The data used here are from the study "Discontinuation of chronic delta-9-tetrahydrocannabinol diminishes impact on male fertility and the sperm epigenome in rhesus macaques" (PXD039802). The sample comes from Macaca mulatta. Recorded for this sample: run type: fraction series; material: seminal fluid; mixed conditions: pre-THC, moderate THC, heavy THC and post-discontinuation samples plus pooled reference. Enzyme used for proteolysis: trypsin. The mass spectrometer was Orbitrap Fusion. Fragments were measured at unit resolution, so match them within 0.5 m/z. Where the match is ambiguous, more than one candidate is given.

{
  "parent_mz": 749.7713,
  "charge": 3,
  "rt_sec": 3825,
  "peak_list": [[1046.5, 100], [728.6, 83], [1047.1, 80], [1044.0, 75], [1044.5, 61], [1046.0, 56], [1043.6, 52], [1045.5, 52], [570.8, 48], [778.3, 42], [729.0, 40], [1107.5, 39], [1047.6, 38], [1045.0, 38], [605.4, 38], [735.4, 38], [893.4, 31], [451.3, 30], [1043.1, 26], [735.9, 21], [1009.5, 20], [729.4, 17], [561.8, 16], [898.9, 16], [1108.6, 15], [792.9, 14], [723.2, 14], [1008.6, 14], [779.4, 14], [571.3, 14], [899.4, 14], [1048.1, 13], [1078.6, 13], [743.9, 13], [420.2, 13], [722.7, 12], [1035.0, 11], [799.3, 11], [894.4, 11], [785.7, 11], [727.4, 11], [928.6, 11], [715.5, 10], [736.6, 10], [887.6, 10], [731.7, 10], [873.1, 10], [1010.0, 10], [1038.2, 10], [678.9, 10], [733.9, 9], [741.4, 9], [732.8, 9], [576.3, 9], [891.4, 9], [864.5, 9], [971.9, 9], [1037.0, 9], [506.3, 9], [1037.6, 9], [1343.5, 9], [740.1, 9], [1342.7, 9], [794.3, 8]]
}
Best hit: (tmtpro)-SLASDITDEQK(tmtpro)K(tmtpro)
Estimated probability: 0.99
Modifications: a TMTpro tag on the N-terminus, a TMTpro tag on K11 and a TMTpro tag on K12 | Formula: C79[13C]21H170N18[15N]6O32 | Calculated monoisotopic mass: 2246.2940 Da | Cleavages seen: 8 of 11 | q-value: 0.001 | Measured neutral mass: 2246.292 Da | Order not shown by the fragments: L2-A3, T7-D8, Q10-K11
Ion assignments: y1 451.3, y3^2 506.3, y4^2 570.8, b3 576.3, y6^2 678.9, y7^2 735.4, precursor-H2O^3 743.9, b5 778.3, b5 13C 779.4, y8^2 792.9, b6 891.4, b11^2 898.9, y11^2 928.6, b8 1107.5, b8 13C 1108.6